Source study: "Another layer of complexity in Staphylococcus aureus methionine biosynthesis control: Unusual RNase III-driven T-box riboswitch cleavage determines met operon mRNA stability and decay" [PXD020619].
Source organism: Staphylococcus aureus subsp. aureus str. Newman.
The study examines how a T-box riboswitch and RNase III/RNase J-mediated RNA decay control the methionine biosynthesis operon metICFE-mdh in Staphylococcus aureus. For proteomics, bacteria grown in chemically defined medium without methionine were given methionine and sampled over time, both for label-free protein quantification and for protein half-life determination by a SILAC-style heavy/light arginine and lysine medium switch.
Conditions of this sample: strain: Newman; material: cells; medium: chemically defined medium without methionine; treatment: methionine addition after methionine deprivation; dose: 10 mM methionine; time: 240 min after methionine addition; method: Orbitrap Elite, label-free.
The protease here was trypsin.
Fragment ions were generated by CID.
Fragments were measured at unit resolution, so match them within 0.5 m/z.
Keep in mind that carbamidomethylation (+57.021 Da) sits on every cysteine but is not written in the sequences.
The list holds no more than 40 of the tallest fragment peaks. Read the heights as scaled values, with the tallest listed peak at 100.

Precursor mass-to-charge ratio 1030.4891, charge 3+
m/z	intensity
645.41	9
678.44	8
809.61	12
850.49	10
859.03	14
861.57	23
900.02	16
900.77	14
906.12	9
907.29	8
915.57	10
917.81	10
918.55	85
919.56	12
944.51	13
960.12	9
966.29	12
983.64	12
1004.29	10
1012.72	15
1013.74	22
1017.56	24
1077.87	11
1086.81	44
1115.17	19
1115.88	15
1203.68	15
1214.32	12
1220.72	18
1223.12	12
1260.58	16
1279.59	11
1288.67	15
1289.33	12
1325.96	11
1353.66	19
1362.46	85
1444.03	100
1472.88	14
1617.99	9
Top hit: HQLAAVEDEYNAIYVIGDAVGDTMFYGK
Match confidence: 0.90
Elemental formula: C139H205N33O45S
Calculated mass: 3088.4488 Da
Mass error: -1.1 ppm
Explained intensity: 68%
Protein: Homoserine dehydrogenase (metL, A0A0H3K8E1)
Species: Staphylococcus aureus
Observed mass: 3088.445 Da
Peak labels:
645.41	9	y5
678.44	8	?
809.61	12	b14^2 or y15-18^2
850.49	10	?
859.03	14	b15^2
861.57	23	y7
900.02	16	?
900.77	14	?
906.12	9	?
907.29	8	?
915.57	10	b16^2
917.81	10	?
918.55	85	y8
919.56	12	y8 iso1
944.51	13	?
960.12	9	?
966.29	12	?
983.64	12	?
1004.29	10	?
1012.72	15	?
1013.74	22	?
1017.56	24	y9
1077.87	11	b20-18^2
1086.81	44	b20^2
1115.17	19	b21^2
1115.88	15	?
1203.68	15	y11
1214.32	12	b23-18^2
1220.72	18	?
1223.12	12	b23^2
1260.58	16	y12
1279.59	11	?
1288.67	15	b24^2
1289.33	12	?
1325.96	11	?
1353.66	19	?
1362.46	85	b25^2
1444.03	100	b26^2
1472.88	14	y14
1617.99	9	b14